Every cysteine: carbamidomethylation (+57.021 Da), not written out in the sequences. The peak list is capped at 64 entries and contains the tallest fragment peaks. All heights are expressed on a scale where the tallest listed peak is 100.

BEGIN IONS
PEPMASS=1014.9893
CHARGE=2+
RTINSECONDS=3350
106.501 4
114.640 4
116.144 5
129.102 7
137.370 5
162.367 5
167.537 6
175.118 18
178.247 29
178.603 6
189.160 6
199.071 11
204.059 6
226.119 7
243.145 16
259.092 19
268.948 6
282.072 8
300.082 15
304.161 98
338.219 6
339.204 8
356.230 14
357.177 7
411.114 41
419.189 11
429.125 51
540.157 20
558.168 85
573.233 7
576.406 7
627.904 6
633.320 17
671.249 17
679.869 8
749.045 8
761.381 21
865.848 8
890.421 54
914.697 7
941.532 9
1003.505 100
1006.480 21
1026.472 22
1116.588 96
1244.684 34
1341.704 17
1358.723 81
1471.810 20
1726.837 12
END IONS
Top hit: DN[Ammonia-loss]SEEINKLLEQTLDER
P(correct): 0.70
Assignments:
175.12 y1
243.15 int. NK
259.09 int. EE
282.07 b3-H2O
300.08 b3
304.16 y2
356.23 int. INK
357.18 int. EIN
411.11 b4-H2O
419.19 y3
429.13 b4
540.16 b5-H2O
558.17 b5
633.32 y5
671.25 b6
679.87 y11^2
761.38 y6
890.42 y7
1003.51 y8
1006.48 parent-NH3^2
1026.47 b9
1116.59 y9
1244.68 y10
1341.70 y11-NH3
1358.72 y11
1471.81 y12

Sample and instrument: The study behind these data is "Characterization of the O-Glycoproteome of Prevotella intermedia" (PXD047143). Sample origin: Prevotella intermedia ATCC 25611 = DSM 20706. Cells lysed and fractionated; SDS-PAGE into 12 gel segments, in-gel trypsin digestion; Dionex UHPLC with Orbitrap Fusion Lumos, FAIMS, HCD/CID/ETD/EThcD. Sample details: strain: ATCC 25611. Proteolysis was carried out with trypsin. The experiment used Orbitrap Fusion Lumos as its mass spectrometer.